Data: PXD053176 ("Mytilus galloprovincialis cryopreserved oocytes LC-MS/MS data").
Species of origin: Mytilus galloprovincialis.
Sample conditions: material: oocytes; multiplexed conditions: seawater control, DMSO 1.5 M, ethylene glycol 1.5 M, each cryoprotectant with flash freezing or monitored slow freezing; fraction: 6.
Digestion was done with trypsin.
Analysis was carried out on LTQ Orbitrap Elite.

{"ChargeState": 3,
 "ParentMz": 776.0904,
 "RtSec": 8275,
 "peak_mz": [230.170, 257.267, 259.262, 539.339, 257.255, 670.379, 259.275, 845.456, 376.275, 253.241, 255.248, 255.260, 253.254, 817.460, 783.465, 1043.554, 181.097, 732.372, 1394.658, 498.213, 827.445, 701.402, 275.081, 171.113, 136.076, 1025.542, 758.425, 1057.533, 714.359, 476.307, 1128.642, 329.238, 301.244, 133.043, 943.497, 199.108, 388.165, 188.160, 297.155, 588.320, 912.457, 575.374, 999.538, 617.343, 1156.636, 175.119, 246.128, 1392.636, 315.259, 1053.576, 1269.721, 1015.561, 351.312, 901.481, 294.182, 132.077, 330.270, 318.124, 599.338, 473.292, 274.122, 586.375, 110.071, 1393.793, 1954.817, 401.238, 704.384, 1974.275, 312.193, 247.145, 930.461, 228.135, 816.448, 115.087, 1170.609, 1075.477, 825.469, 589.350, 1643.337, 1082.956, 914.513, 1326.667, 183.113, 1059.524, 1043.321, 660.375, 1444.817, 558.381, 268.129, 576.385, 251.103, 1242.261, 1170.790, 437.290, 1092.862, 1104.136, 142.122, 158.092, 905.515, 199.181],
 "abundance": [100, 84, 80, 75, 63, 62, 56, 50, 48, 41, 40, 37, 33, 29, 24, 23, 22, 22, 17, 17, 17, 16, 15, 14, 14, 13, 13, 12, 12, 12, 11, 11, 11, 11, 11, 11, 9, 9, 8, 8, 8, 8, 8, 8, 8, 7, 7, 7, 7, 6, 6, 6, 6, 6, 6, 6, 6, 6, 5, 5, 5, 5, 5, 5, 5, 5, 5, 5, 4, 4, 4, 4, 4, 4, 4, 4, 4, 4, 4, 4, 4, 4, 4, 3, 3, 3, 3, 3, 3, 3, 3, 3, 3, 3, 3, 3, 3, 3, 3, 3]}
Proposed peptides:
#1 IDK[TMT6plex]DGSPTLLNC[Carbamidomethyl]LMYK[TMT6plex]: secure, 99%
Molecular formula: C97[13C]8H174N22[15N]2O30S2 | Precursor error: +0.7 ppm | Matched intensity: 41% | Backbone bonds with an ion: 12 of 15 | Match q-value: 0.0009 | Species: Mytilus galloprovincialis | Precursor neutral mass: 2325.249 Da
Labelled peaks: 230.17 is cleaved tag, 539.34 is y_2, 670.38 is y_3, 845.46 is b_6, 376.28 is y_1, 817.46 is a_6, 783.47 is y_4, 1043.55 is b_8, 827.45 is b_6-H2O, 701.40 is b_4, 136.08 is imm. Y, 1025.54 is b_8-H2O, 758.43 is b_5, 1057.53 is y_6, 1128.64 is a_9, 133.04 is imm. C(cam), 943.50 is y_5, 388.17 is internal LNC[Carbamidomethyl], 588.32 is internal DK[TMT6plex]D, 617.34 is internal K[TMT6plex]DGS, 1156.64 is b_9, 1269.72 is b_10, 1015.56 is a_8, 294.18 is internal PTL-H2O, 586.38 is b_3, 312.19 is internal PTL, 1170.61 is y_7, 558.38 is a_3